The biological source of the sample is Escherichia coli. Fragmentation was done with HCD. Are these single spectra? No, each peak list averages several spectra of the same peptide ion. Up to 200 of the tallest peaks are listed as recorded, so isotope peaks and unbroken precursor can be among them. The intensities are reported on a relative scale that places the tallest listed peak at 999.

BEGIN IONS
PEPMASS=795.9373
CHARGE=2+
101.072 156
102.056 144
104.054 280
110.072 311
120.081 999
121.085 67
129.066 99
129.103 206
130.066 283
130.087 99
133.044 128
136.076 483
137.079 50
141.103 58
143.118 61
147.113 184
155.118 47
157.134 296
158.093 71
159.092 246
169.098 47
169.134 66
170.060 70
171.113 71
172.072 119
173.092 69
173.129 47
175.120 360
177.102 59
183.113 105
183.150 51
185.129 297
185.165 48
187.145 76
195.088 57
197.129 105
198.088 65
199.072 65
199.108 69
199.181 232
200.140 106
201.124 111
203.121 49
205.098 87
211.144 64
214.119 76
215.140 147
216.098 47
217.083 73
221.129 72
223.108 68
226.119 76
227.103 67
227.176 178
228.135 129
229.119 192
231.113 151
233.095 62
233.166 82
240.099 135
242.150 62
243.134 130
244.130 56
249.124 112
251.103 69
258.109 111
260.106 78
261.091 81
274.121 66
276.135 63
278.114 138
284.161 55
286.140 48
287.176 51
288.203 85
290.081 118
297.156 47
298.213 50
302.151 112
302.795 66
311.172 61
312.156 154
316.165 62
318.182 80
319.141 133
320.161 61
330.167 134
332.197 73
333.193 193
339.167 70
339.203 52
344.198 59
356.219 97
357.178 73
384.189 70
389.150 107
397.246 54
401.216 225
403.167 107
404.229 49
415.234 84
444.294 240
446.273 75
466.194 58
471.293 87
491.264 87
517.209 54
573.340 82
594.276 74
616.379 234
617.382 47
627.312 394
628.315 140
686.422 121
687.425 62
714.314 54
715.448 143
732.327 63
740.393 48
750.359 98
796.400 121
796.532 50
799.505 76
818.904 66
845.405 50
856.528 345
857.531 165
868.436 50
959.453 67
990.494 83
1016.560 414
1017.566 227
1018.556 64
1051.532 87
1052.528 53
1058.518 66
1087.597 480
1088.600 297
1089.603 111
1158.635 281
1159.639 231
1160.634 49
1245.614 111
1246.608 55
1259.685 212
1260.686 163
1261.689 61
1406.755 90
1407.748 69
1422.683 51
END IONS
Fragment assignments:
ion	m/z
E immonium	102.056
F immonium	120.081
F immonium+i	121.085
C(cam) immonium	133.044
a2	157.134
y1-NH3	158.093
y1	175.120
b2	185.129
int. TAA-H2O	226.119
int. TAA	244.130
int. EGV	286.140
y2	288.203
int. FTA-H2O	302.151
int. FTA	320.161
b3	332.197
int. LLE	356.219
b4-H2O	415.234
y4	444.294
y5	573.340
y6	686.422
y6+i	687.425
y7	799.505
y8	856.528
y8+i	857.531
y9	1016.560
y9+i	1017.566
y9+2i	1018.556
y10	1087.597
y10+i	1088.600
y10+2i	1089.603
y11	1158.635
y11+i	1159.639
y11+2i	1160.634
y12	1259.685
y12+i	1260.686
y12+2i	1261.689
y13	1406.755
y13+i	1407.748
Interpretation: ALFTAAC[Carbamidomethyl]GLLEGVLR
Confidence: 0.99
Formula: C71H119N19O20S
Matched intensity: 38%
Residues whose order the peaks leave open: A1-L2, G12-V13